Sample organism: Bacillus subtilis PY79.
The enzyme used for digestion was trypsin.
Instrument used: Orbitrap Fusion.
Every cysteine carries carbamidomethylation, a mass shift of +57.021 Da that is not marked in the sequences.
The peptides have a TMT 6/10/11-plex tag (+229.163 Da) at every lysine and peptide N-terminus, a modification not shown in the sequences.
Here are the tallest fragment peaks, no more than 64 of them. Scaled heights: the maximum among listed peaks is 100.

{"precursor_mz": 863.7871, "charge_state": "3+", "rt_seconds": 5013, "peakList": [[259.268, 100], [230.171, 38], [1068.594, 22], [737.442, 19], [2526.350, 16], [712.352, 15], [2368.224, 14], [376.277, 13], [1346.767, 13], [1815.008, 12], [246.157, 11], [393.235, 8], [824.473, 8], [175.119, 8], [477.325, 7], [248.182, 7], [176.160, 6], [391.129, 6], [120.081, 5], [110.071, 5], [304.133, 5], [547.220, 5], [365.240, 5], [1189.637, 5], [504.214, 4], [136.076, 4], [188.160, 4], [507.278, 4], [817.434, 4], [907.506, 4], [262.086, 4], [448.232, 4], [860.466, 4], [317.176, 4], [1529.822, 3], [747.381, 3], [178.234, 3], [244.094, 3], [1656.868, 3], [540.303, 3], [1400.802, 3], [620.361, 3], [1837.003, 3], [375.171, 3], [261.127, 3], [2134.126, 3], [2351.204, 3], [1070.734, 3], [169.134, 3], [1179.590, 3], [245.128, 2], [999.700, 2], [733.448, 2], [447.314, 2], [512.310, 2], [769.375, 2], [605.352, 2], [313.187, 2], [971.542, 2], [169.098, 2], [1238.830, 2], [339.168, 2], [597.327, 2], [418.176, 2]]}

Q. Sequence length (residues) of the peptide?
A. It has 18 residues.

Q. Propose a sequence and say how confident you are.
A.
- YFGDGM(+15.99)VIDKEIGLEWSR (99%)

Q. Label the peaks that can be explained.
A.
175.119 → y1 +R
448.232 → y3 +WS
747.381 → y6 +GLE
860.466 → y7 +I
1346.767 → y9 +KE
393.235 → b1 +Y
540.303 → b2 +F
597.327 → b3 +G
712.352 → b4 +D
769.375 → b5 +G
245.128 → y2-17
1179.590 → b9-64
365.240 → a1
512.310 → a2
120.081 → imm(F)
136.076 → imm(Y)
230.171 → cleaved tag

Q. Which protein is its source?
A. Oligopeptidase PepF (pepF, O31605), residues 562 to 579.

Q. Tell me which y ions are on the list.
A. y1, y3, y6, y7 and y9.

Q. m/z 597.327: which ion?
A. What appears at m/z 597.327 is b3, namely the first 3 residues (YFG), charge 1+.

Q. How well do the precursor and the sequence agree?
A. Theory gives m/z 863.7856; the error is then +1.7 ppm.